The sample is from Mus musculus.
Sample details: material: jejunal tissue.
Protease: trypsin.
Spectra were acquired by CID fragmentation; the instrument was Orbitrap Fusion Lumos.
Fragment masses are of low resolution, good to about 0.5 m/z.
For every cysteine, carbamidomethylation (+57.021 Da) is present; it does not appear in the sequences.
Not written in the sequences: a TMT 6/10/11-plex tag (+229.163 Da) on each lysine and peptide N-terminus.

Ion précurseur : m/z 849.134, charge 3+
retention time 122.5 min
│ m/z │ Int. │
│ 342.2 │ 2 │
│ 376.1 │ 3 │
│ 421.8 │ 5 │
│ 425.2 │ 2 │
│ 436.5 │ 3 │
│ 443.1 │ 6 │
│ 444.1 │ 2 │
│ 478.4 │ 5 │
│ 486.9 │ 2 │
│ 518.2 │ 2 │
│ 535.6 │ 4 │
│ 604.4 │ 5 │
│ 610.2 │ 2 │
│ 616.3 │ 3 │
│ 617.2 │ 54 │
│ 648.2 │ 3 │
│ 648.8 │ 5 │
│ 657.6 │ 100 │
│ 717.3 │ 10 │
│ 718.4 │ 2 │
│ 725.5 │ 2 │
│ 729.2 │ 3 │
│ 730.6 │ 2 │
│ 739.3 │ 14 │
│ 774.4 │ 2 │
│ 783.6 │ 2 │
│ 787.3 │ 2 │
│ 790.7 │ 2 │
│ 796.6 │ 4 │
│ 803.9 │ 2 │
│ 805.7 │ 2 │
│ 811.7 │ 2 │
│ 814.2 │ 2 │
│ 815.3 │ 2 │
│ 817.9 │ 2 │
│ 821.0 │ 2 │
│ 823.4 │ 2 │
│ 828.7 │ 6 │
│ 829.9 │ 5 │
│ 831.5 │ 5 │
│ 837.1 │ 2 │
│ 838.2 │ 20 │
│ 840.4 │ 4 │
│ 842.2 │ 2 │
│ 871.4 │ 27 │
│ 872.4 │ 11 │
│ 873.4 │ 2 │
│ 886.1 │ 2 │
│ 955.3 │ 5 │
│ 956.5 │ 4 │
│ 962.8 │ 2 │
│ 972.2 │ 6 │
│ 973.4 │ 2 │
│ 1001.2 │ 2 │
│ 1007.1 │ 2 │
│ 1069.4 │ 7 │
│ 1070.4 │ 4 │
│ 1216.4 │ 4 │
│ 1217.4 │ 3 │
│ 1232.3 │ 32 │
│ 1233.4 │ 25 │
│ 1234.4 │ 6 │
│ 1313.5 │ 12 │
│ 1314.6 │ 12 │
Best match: GCAPNLLNYPPFTPGILDK
ID confidence: 99%
Formula: C112[13C]8H187N25[15N]2O31S | Theoretical neutral mass: 2544.3816 Da | Matched intensity: 73% | Cleavages seen: 10 of 18 | Species: Mus musculus | Observed mass: 2544.380 Da
Annotated peaks: 376.1 y1+, 518.2 b3+, 617.2 b9++, 657.6 y10++, 717.3 y4+, 718.4 y4+ 13C, 729.2 b5+, 739.3 y11++, 774.4 y5+, 838.2 b13++, 871.4 y6+, 872.4 y6+ 13C, 955.3 b7+, 1069.4 b8+, 1070.4 b8+ 13C, 1216.4 y9+, 1217.4 y9+ 13C, 1232.3 b9+, 1233.4 b9+ 13C, 1313.5 y10+, 1314.6 y10+ 13C